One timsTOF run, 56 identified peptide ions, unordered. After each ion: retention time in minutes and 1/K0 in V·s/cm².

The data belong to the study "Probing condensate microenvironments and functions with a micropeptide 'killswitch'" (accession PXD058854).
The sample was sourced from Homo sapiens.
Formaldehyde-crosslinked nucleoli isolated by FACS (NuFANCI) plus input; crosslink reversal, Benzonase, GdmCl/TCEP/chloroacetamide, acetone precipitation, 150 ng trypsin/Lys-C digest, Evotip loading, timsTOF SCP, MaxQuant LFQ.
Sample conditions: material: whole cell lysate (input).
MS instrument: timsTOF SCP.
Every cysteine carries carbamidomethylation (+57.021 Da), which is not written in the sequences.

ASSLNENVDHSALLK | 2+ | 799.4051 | 25.5 min | 1.087
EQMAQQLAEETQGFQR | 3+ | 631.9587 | 35.6 min | 0.876
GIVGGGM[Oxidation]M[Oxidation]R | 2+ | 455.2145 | 23.8 min | 0.784
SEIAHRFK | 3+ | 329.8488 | 11.4 min | 0.649
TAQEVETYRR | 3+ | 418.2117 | 12.0 min | 0.714
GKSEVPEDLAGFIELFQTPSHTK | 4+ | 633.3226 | 57.2 min | 0.847
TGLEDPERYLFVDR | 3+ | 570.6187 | 41.9 min | 0.806
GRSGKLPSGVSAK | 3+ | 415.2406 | 11.6 min | 0.782
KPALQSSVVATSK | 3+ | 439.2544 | 16.4 min | 0.754
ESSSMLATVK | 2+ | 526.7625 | 22.2 min | 0.846
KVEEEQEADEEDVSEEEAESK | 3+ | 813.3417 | 16.4 min | 0.909
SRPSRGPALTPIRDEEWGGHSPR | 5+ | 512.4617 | 22.8 min | 0.831
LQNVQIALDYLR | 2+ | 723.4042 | 46.6 min | 0.970
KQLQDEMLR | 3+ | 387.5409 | 19.1 min | 0.683
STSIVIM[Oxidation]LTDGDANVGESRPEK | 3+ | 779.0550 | 45.7 min | 0.987
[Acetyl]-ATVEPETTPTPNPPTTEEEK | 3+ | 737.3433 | 28.3 min | 0.916
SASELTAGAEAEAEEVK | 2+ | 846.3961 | 28.9 min | 1.057
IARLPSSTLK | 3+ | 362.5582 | 20.7 min | 0.680
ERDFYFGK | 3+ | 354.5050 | 23.6 min | 0.674
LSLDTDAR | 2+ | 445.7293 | 20.3 min | 0.798
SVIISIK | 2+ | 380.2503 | 32.3 min | 0.732
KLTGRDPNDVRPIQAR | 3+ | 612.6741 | 14.8 min | 0.830
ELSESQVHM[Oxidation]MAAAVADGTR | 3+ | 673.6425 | 37.5 min | 0.877
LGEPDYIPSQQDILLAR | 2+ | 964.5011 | 44.7 min | 1.149
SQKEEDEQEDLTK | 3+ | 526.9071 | 11.8 min | 0.776
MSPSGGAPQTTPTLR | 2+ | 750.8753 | 22.1 min | 1.007
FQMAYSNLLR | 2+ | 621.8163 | 41.7 min | 0.964
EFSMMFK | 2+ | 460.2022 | 37.4 min | 0.774
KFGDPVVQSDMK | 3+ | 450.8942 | 22.8 min | 0.753
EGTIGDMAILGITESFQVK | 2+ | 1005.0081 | 60.5 min | 1.193
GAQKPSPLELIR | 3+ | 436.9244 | 32.9 min | 0.742
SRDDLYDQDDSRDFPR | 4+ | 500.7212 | 22.8 min | 0.780
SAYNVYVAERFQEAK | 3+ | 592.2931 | 31.0 min | 0.889
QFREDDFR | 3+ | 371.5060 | 17.3 min | 0.700
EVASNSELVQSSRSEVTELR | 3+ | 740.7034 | 29.3 min | 0.917
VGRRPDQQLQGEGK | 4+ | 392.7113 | 11.5 min | 0.714
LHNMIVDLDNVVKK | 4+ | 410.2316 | 37.5 min | 0.720
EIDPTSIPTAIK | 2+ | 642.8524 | 36.0 min | 0.928
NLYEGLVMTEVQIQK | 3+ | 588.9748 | 46.6 min | 0.861
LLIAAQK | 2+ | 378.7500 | 21.5 min | 0.723
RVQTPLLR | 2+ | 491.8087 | 20.8 min | 0.840
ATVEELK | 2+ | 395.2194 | 15.1 min | 0.745
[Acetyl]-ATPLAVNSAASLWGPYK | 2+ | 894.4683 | 55.2 min | 1.186
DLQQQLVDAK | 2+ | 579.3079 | 27.3 min | 0.911
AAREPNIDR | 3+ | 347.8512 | 11.6 min | 0.694
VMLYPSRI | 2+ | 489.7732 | 35.3 min | 0.838
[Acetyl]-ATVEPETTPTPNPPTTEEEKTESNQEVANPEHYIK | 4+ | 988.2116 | 34.2 min | 1.052
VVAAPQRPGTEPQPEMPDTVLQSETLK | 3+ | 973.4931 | 38.0 min | 1.050
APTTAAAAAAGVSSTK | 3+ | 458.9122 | 18.6 min | 0.814
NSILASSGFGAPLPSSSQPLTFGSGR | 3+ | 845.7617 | 49.8 min | 0.972
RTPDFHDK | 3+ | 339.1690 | 11.2 min | 0.660
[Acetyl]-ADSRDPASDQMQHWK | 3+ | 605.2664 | 22.0 min | 0.841
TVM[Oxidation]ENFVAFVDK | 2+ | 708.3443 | 49.6 min | 0.976
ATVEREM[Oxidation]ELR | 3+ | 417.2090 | 19.1 min | 0.728
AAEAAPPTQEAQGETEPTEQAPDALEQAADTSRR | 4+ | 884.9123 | 30.2 min | 1.092
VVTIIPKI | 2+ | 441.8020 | 42.9 min | 0.777